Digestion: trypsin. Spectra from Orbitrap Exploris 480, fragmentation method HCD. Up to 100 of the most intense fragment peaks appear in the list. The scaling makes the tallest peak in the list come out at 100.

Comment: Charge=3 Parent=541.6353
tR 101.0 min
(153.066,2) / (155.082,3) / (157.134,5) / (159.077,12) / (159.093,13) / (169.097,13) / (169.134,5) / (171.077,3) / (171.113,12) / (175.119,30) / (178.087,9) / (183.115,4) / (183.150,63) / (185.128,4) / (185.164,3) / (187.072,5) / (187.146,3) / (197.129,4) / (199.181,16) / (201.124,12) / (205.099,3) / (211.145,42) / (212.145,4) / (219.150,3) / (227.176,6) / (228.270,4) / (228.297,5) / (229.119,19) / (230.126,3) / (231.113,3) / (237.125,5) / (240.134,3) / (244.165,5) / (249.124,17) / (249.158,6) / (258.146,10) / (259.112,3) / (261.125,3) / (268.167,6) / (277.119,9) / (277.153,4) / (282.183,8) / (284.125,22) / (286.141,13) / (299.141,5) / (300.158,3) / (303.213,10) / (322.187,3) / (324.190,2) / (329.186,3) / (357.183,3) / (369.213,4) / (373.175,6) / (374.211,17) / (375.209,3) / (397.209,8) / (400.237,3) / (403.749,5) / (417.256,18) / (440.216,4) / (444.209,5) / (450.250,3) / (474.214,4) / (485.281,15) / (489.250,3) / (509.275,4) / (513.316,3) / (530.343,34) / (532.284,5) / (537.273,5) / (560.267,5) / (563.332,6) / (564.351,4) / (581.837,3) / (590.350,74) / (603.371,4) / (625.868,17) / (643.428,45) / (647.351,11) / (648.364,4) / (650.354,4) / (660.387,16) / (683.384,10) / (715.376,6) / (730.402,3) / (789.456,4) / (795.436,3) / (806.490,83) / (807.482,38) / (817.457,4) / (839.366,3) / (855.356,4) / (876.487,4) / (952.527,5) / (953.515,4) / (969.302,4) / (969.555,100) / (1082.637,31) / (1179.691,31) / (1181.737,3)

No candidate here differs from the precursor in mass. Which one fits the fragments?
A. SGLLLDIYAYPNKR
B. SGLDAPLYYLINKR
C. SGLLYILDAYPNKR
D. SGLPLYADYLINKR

B, namely SGLDAPLYYLINKR. Matched b and y ion counts: 5 for A, 17 for B, 5 for C and 9 for D.

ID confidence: 0.99
Assignments:
y1: 175.12
y2: 303.21
y3: 417.26
y4: 530.34
y5: 643.43
y6: 806.49
y6^2+: 403.75
y7: 969.56
y7^2+: 485.28
y8: 1082.64
y9: 1179.69
y9^2+: 590.35
y10^2+: 625.87
y11^2+: 683.38
b3: 258.15
b4: 373.18
b5: 444.21
y4-NH3: 513.32
y7-NH3: 952.53
y9-NH3^2+: 581.84
b3-H2O: 240.13
int. DA-CO: 159.08
int. AP: 169.10
int. GL: 171.11
int. PL-CO: 183.15
int. DA: 187.07
int. LI-CO: 199.18
int. LD-CO: 201.12
int. PL: 211.15
int. LI: 227.18
int. LD: 229.12
int. LY-CO: 249.16
int. LY: 277.15
int. APL: 282.18
int. DAP: 284.13
int. GLD: 286.14
int. LDA: 300.16
int. PLY: 374.21
int. LDAP: 397.21
int. LYY: 440.22
int. PLYY: 537.27
int. PLYYL: 650.35